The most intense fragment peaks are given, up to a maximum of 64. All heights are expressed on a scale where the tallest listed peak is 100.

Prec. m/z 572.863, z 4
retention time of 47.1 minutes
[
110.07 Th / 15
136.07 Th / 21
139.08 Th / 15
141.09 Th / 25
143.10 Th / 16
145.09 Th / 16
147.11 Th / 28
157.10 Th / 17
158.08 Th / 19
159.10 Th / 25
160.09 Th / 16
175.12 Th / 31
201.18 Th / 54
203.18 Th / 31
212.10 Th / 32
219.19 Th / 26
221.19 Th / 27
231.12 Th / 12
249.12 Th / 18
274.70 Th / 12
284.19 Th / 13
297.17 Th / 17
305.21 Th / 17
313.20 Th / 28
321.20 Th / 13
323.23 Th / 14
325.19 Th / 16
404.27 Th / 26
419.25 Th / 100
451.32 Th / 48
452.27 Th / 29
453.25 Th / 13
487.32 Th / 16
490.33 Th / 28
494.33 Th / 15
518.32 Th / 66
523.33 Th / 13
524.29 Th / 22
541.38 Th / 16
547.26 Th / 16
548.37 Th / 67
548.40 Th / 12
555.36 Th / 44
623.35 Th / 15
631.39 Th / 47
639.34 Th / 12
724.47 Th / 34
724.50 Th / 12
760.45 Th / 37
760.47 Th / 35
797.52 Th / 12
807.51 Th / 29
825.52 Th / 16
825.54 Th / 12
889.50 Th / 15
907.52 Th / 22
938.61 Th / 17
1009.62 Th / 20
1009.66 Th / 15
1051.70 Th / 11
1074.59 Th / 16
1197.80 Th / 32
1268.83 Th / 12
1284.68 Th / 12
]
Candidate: (itraq8)-NVIEFLAPLK(itraq8)PVAIR
Assignment confidence: near certain
Could also be: none close
Mods: an iTRAQ 8-plex tag on the N-terminus and an iTRAQ 8-plex tag on K10 | Bonds covered: 9 of 14 | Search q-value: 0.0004 | Organism: Mus musculus | Order not fixed by the main ion series: I3-E4, P8-L9, P11-I14
Fragment annotation: 419.25: b1, 518.32: b2, 555.36: y5, 760.45: b4, 1197.80: y8, 175.12: y1, 490.33: a2, 907.52: b5, 305.21: whole tag, 494.33: y6++, 889.50: b5-H2O, 1268.83: y9

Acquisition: Species: Mus musculus. Recorded for this sample: material: cultured fibroblast cells; time: 24 h treatment; medium: DMEM with 10% fetal bovine serum; mixed in run: normal NIH-3T3 and Ras-transformed NIH-3T3 cells treated with vehicle (DMSO), geldanamycin, PU-H71 or pochoxime A. The digest was prepared with trypsin. The spectra were recorded on TripleTOF 5600.